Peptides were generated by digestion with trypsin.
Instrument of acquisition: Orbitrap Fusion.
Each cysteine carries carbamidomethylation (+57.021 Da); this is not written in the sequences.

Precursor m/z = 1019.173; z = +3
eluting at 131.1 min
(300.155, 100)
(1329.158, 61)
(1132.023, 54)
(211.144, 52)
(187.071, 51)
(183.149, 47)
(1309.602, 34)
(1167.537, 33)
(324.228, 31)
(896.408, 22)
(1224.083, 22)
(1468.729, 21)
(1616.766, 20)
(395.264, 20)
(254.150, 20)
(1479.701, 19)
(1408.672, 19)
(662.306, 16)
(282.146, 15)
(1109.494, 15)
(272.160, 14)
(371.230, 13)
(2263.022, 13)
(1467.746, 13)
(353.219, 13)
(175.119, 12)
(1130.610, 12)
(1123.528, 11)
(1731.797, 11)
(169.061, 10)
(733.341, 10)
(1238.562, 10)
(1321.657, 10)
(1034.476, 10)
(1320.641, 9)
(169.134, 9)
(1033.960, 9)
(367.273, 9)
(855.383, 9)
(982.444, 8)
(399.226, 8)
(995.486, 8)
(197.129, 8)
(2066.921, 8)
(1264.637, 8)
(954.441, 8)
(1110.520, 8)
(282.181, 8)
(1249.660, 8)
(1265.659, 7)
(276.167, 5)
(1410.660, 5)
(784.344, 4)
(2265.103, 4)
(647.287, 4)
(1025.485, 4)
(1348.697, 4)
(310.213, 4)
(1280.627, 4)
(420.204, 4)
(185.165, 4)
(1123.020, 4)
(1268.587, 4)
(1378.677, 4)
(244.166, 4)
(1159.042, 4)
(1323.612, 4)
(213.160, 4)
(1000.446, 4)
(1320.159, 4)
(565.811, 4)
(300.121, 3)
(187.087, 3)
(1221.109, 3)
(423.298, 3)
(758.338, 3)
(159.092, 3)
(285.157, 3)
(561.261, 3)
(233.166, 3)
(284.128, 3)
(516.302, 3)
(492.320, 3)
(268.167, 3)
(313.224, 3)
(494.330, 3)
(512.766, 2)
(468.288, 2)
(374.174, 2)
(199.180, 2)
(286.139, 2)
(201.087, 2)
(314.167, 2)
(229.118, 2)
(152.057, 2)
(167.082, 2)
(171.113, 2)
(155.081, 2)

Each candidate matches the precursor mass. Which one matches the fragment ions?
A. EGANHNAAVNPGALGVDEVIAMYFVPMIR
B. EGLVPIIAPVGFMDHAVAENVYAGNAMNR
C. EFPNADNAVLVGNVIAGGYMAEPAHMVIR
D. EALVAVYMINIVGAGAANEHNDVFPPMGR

Choice B, EGLVPIIAPVGFMDHAVAENVYAGNAMNR. b and y ions matched to peaks: 3 for A, 24 for B, 2 for C and 3 for D.

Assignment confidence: almost certain, 99%
Fragment ions: {"b3": 300.16, "y25²⁺": 1329.16, "y21²⁺": 1132.02, "int(PI)": 211.14, "b2": 187.07, "int(PI-CO)": 183.15, "y12": 1309.60, "y22²⁺": 1167.54, "int(PII)": 324.23, "y8": 896.41, "y23²⁺": 1224.08, "y15": 1616.77, "int(PIIA)": 395.26, "int(PVG)": 254.15, "y14": 1479.70, "y13": 1408.67, "y6": 662.31, "b3-H2O": 282.15, "a3": 272.16, "a4": 371.23, "y21": 2263.02, "y1": 175.12, "y21-NH3²⁺": 1123.53, "y16": 1731.80, "b2-H2O": 169.06, "y7": 733.34, "y11": 1238.56, "y25-NH3²⁺": 1320.64, "int(VP-CO)": 169.13, "y19²⁺": 1033.96, "b4": 399.23, "y9": 995.49, "int(VP)": 197.13, "y19": 2066.92, "int(IAP)": 282.18, "int(PVGFMD)": 647.29, "int(LVP)": 310.21, "y24²⁺": 1280.63, "y3": 420.20, "int(LV-CO)": 185.17, "y21-H2O²⁺": 1123.02, "y26²⁺": 1378.68, "y22-NH3²⁺": 1159.04, "int(LV)": 213.16, "y25-H2O²⁺": 1320.16, "int(LVPI)": 423.30, "int(PIIAP)": 492.32, "int(APV)": 268.17, "int(AE)": 201.09, "int(GL)": 171.11}